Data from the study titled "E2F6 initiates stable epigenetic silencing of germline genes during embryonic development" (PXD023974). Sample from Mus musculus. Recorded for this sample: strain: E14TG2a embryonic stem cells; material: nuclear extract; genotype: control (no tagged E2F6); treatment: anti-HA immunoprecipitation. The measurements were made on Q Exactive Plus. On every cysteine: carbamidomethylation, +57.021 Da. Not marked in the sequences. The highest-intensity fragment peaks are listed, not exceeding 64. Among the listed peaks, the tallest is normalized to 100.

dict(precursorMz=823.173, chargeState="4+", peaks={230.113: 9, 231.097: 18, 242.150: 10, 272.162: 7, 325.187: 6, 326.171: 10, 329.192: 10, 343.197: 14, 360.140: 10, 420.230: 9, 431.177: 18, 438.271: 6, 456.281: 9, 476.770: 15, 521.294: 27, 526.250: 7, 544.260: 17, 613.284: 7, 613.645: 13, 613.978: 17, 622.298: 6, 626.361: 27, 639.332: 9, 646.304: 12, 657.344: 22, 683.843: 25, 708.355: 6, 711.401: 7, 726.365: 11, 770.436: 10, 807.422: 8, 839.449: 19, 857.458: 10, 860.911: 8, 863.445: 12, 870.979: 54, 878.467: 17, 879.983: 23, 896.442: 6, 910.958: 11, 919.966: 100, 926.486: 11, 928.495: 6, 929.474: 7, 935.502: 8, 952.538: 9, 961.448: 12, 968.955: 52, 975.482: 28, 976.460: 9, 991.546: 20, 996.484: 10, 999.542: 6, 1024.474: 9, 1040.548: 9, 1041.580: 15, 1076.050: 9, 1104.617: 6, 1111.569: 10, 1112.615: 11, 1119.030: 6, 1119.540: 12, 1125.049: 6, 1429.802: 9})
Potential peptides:
#1 TEEAILISLAALQPGLTQVGS[+79.9663]RPAS[+79.9663]PLSGPR [good, 95%]
Mods: phosphorylation on S21 and phosphorylation on S25 | Intensity explained: 52% | Source protein: 28S rRNA (uridine-N(3))-methyltransferase (Spout1, Q3UHX9) | Precursor neutral mass: 3288.663 Da | Order not shown by the fragments: T1-E2, L9-A10, L12-Q13, P14-R22, P23-S25, P26-S28, G29-R31
Assigned peaks: 919.966 is y18-H3PO4++, 968.955 is y18++, 626.361 is y6, 657.344 is b6, 839.449 is b8-H2O, 431.177 is b4, 231.097 is b2, 544.260 is b5, 1041.580 is b10, 343.197 is int. LTQ, 646.304 is y18+++, 961.448 is y9, 1112.615 is b11, 1111.569 is y22-H3PO4++, 242.150 is int. LQ, 857.458 is b8, 329.192 is y3, 360.140 is b3, 770.436 is b7, 639.332 is b6-H2O, 230.113 is int. TQ, 952.538 is b9-H2O, 1076.050 is y21-H3PO4++, 1040.548 is y20-H3PO4++, 1024.474 is y19-NH3++, 526.250 is b5-H2O, 272.162 is int. SLA, 325.187 is int. LTQ-H2O, 622.298 is y12-H3PO4++, 1125.049 is y21++